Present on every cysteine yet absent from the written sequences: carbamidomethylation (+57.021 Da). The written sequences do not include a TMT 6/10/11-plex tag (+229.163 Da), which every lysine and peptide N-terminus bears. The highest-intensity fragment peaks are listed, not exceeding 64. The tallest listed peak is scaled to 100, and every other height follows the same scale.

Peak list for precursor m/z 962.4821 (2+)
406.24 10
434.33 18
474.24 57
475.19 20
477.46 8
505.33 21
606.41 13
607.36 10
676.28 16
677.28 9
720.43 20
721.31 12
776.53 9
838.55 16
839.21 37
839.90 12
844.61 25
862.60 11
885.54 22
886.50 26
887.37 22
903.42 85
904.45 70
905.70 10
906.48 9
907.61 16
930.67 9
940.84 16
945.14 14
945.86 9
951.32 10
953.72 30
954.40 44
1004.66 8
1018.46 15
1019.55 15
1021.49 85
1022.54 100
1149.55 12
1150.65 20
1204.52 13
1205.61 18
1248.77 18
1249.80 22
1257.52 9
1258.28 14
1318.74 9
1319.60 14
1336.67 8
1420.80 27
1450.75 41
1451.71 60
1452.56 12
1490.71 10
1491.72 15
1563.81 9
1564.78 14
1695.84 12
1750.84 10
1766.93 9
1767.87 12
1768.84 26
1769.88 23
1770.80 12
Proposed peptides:
1. GFATNWDQVSDIWR (99%)
Formula: C85[13C]4H127N22[15N]O25
Calculated monoisotopic mass: 1922.9478 Da
Matched intensity: 46%
Backbone bonds with an ion: 10 of 13
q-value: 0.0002
Measured neutral mass: 1922.950 Da
Fragment matches: 406.24 (a2) | 434.33 (b2) | 474.24 (y3) | 475.19 (y3 M+1) | 477.46 (a3) | 505.33 (b3) | 606.41 (b4) | 676.28 (y5) | 677.28 (y5 M+1) | 720.43 (b5) | 721.31 (b5 M+1) | 885.54 (y7-H2O) | 886.50 (y7-NH3) | 903.42 (y7) | 906.48 (b6) | 953.72 (precursor-H2O(2+)) | 954.40 (precursor-NH3(2+)) | 1004.66 (b7-NH3) | 1018.46 (y8) | 1021.49 (b7) | 1149.55 (b8) | 1204.52 (y9) | 1248.77 (b9) | 1318.74 (y10) | 1450.75 (b11) | 1490.71 (y12) | 1563.81 (b12)

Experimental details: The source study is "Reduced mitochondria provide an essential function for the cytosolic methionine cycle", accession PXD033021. Species: Paratrimastix pyriformis. The sample: material: cells; tmt channels: differential centrifugation subcellular fractions (LOPIT). Protease: trypsin. Acquisition: CID on Orbitrap Fusion. Low-resolution MS/MS; allow 0.5 m/z on fragment masses.